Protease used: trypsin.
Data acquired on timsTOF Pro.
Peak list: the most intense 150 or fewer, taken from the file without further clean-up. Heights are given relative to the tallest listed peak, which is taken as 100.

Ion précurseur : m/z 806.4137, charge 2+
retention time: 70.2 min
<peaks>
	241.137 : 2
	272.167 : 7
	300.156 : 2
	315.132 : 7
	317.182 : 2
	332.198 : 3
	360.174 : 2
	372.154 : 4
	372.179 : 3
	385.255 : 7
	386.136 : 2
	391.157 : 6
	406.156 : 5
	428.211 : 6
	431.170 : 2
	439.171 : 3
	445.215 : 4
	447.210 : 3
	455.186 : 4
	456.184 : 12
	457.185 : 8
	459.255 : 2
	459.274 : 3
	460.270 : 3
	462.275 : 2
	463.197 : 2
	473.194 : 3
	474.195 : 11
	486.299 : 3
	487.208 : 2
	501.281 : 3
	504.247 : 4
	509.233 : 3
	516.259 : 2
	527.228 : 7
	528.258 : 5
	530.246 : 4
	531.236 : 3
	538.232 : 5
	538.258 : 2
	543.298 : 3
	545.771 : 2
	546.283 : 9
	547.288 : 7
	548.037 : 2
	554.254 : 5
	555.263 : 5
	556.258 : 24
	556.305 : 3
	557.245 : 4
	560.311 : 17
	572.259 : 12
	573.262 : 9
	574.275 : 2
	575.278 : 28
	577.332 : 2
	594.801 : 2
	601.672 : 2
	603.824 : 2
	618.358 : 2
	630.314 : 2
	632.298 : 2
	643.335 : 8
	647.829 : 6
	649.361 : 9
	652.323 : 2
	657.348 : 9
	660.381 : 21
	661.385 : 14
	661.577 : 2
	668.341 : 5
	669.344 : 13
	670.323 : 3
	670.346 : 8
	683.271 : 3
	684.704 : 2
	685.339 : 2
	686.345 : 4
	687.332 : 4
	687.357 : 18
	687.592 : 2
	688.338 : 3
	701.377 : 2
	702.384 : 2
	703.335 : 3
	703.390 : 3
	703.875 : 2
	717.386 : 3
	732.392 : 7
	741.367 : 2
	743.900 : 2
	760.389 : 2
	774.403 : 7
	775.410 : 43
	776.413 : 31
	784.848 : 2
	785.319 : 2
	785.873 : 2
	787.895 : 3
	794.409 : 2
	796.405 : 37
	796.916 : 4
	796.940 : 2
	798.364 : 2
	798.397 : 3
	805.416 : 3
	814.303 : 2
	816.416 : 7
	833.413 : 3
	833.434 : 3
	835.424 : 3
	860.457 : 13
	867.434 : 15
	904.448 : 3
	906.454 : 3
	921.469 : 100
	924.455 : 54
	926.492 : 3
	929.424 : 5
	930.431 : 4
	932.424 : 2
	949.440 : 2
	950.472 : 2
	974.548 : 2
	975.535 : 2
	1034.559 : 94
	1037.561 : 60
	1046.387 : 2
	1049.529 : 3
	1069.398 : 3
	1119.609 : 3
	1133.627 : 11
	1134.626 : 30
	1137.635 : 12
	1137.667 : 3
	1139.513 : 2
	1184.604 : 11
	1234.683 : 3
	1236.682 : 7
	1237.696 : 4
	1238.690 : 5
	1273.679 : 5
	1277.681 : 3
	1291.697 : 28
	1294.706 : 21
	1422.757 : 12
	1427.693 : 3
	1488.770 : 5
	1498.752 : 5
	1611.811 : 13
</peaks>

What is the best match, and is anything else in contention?
IADQFLGAM(+15.99)YTLPR
Confidence in the match: confident, 99%

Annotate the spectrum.
924.455 y(8), 796.405 y(6), 575.278 b(5), 867.434 y(7), 860.457 y(8)-CH4SO, 1611.811 precursor, 1184.604 y(10), 649.361 y(5), 816.416 b(8), 272.167 y(2), 547.288 a(5), 385.255 y(3), 391.157 int(DQF), 647.829 y(11)-H2O 2+, 428.211 b(4), 1498.752 y(13), 486.299 y(4), 798.397 b(8)-H2O, 1427.693 y(12), 906.454 y(8)-H2O, 300.156 b(3), 741.367 y(13)-NH3 2+